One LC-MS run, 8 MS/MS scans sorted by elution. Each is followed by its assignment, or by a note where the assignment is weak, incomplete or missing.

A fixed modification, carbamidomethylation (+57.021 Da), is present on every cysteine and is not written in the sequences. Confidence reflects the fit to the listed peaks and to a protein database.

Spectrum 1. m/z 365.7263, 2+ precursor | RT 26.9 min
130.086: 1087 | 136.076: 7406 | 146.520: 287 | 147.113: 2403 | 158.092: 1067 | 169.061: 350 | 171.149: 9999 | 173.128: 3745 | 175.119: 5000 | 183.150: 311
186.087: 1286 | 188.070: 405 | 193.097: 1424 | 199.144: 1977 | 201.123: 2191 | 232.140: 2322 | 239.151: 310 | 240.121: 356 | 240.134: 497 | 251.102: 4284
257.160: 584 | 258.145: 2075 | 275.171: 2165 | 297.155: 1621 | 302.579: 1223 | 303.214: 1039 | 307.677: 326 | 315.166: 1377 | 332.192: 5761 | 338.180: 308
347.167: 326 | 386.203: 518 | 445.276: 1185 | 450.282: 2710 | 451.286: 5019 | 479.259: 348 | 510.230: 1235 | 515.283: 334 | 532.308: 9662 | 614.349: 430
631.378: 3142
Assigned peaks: y1 at 147.11 | y2 at 275.17 | y3 at 332.19 | y4 at 445.28 | y5 at 532.31 | y6 at 631.38 | b2 at 199.14 | y1-NH3 at 130.09 | y2-H2O at 257.16 | y2-NH3 at 258.15 | y3-NH3 at 315.17 | y5-NH3 at 515.28 | y6-NH3 at 614.35 | y6-NH3++ at 307.68 | a2 at 171.15 | int GQ-CO at 158.09 | int SI-CO at 173.13 | int GQ at 186.09 | int SI at 201.12 | int SIGQ at 386.20
Ranked matches: {"VVSIGQK": "very high"}
Monoisotopic mass: 729.4385 Da; Matched intensity: 58%; Backbone bonds with an ion: 6 of 6; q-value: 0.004; Protein match: Alanine--tRNA ligase (KK1_022008, A0A151TMU2)

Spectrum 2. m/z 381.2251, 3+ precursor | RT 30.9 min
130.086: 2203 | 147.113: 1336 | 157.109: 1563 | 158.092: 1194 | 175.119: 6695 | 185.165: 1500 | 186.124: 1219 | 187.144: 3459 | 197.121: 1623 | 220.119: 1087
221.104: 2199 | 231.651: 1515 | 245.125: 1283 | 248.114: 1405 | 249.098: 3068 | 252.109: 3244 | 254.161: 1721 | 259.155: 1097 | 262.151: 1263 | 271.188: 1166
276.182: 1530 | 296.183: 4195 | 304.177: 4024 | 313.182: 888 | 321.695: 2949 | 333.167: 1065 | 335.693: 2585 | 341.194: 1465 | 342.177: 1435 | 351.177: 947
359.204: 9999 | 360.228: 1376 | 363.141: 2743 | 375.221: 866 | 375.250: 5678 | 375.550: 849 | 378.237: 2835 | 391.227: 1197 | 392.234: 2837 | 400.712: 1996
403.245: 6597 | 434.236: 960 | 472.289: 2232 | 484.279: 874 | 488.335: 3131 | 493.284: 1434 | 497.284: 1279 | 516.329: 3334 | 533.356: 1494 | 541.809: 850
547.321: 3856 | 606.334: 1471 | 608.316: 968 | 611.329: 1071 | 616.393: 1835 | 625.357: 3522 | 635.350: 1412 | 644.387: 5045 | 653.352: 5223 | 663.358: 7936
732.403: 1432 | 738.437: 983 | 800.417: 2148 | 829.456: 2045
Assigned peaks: nothing assigned
Ranked matches: unknown

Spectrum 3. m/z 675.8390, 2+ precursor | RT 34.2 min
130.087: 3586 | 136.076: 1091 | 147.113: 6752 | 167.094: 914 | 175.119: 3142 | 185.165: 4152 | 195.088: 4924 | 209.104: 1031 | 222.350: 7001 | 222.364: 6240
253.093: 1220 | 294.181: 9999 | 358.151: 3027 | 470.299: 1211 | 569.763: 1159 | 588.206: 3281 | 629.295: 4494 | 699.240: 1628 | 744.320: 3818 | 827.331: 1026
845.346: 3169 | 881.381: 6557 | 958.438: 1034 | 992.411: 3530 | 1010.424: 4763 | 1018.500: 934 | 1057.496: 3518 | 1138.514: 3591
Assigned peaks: nothing assigned
Ranked matches: unidentified

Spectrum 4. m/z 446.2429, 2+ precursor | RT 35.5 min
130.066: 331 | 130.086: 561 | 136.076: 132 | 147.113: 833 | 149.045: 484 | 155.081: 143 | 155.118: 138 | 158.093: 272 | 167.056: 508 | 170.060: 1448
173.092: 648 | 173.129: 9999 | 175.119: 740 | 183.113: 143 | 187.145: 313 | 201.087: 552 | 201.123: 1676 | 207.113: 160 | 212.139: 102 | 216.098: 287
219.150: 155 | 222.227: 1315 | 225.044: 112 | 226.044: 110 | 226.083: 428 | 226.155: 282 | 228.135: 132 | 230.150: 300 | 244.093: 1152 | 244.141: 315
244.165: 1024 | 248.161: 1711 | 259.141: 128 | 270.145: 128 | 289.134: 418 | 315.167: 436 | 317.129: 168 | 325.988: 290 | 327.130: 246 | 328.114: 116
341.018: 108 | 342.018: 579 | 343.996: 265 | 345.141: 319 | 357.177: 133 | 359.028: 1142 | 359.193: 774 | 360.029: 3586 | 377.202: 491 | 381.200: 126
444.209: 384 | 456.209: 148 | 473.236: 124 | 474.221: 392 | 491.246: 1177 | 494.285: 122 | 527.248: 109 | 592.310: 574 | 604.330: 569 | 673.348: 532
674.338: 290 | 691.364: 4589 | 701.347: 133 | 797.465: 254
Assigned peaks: y1 at 147.11 | y2 at 248.16 | y3 at 377.20 | y4 at 491.25 | y5 at 604.33 | y6 at 691.36 | b2 at 201.12 | y1-NH3 at 130.09 | y2-H2O at 230.15 | y3-H2O at 359.19 | y4-H2O at 473.24 | y4-NH3 at 474.22 | y6-H2O at 673.35 | y6-NH3 at 674.34 | b2-H2O at 183.11 | b3-H2O at 270.15 | a2 at 173.13 | int NE-CO at 216.10 | int NE-H2O at 226.08 | int LN at 228.14 | int NE at 244.09 | int SLN at 315.17 | int NET-H2O at 327.13 | int NET at 345.14 | int LNE at 357.18 | int SLNE at 444.21
Ranked matches: {"SLSLNETK": "very high"}
Monoisotopic mass: 890.4709 Da; Matched intensity: 61%; Backbone bonds with an ion: 6 of 7; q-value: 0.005; Protein match: Uncharacterized protein (KK1_035679, A0A151RK16)

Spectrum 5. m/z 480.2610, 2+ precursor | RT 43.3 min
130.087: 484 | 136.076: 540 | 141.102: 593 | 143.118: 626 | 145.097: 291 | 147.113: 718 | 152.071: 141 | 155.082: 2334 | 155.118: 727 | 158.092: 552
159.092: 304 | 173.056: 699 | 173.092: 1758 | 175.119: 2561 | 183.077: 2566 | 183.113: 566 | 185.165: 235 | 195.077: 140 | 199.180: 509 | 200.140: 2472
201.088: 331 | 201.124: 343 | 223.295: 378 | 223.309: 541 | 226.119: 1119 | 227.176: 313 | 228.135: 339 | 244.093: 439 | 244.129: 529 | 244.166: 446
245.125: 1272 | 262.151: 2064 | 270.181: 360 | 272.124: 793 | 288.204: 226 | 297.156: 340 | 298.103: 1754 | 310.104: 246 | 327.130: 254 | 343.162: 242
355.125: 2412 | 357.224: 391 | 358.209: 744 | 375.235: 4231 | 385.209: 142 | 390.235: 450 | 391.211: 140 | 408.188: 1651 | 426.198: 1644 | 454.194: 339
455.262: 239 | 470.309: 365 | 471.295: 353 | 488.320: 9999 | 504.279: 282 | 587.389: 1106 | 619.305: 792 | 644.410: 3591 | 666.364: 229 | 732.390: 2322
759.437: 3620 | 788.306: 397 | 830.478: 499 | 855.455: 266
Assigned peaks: y1 at 175.12 | y2 at 288.20 | y3 at 375.24 | y4 at 488.32 | y7 at 830.48 | b2 at 244.09 | b3 at 343.16 | y1-NH3 at 158.09 | y3-H2O at 357.22 | y3-NH3 at 358.21 | y4-H2O at 470.31 | y4-NH3 at 471.30 | b4-H2O at 454.19
Ranked matches: {"ENVEISLR": "very high"}
Monoisotopic mass: 958.5084 Da; Matched intensity: 31%; Backbone bonds with an ion: 7 of 7; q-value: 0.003; Protein match: C2 NT-type domain-containing protein (KK1_007500, A0A151U6B1)

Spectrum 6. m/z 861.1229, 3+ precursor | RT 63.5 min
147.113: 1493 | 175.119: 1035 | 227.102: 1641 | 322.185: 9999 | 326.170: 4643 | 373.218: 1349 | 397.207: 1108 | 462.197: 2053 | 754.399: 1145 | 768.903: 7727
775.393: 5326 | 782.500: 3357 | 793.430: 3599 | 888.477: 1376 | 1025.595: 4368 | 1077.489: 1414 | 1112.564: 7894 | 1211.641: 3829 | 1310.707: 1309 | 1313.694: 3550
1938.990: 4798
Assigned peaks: nothing assigned
Ranked matches: not identified

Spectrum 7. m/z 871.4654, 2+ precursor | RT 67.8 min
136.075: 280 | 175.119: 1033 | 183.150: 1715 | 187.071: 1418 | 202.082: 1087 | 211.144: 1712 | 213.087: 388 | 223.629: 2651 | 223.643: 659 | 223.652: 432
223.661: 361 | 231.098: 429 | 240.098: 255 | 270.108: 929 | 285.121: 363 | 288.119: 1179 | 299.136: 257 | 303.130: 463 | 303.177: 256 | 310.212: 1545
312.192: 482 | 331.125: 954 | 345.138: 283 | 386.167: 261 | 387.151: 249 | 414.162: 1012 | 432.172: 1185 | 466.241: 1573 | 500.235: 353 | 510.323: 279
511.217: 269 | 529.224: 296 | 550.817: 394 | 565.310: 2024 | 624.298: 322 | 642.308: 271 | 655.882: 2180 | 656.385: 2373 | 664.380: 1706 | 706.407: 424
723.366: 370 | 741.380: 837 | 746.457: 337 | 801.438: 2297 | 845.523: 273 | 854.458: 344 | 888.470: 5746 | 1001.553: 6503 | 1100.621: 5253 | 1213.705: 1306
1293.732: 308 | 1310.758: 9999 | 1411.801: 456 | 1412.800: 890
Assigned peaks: nothing assigned
Ranked matches: unidentified

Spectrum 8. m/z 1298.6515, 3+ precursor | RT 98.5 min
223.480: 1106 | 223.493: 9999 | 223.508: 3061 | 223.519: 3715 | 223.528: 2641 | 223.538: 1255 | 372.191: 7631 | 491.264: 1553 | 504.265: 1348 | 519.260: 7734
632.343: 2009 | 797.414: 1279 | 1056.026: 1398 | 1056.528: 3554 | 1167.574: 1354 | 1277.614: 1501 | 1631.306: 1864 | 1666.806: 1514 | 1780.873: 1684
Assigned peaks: nothing assigned
Ranked matches: unassigned

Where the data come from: Source species: Cajanus cajan. Experimental condition: material: leaf. The digestion used trypsin. Instrument for these spectra: Q Exactive HF.